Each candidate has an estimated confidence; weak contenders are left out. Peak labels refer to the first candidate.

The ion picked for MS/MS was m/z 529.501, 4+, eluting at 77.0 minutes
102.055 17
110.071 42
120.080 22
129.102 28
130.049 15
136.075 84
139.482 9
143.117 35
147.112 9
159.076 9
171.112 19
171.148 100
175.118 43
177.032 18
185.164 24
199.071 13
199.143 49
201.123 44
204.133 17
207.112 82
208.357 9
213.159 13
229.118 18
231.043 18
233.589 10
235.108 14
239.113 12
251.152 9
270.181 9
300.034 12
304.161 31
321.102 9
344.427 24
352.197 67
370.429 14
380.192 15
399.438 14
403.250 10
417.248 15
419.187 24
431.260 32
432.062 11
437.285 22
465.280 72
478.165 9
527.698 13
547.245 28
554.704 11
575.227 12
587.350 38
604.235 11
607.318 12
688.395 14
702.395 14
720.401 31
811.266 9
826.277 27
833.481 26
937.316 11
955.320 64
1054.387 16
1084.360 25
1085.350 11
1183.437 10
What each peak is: 102.055 [E immonium] | 110.071 [H immonium] | 175.118 [y1] | 270.181 [int GIV] | 304.161 [y2] | 352.197 [b3] | 417.248 [b8 2+] | 419.187 [y3] | 437.285 [a4] | 465.280 [b4] | 478.165 [y5 2+] | 547.245 [y4] | 702.395 [b7-H2O] | 720.401 [b7] | 833.481 [b8] | 937.316 [y5-H2O] | 955.320 [y5] | 1084.360 [y6] | 1183.437 [y7]
Possible sequences: {"ITHLPTGIVVEC[+305.0682]QDER": "90%"}
Chemical formula: C87H143N25O32S2; Calculated mass: 2113.9772 Da; Observed mass: 2113.975 Da; Stretches of unproven order: I1-H3, P5-G7

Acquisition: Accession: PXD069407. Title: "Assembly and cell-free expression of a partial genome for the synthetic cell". A multicistronic plasmid carrying several genes relevant to a synthetic cell, forming a partial minimal genome, was expressed in the recombinant PURE cell-free system. Experimental condition: material: cell-free expression reaction (PURE system); time: 16 h at 37 °C; extract: tryptic digest. The protease used was trypsin. The mass spectrometer used for acquisition was Q Exactive.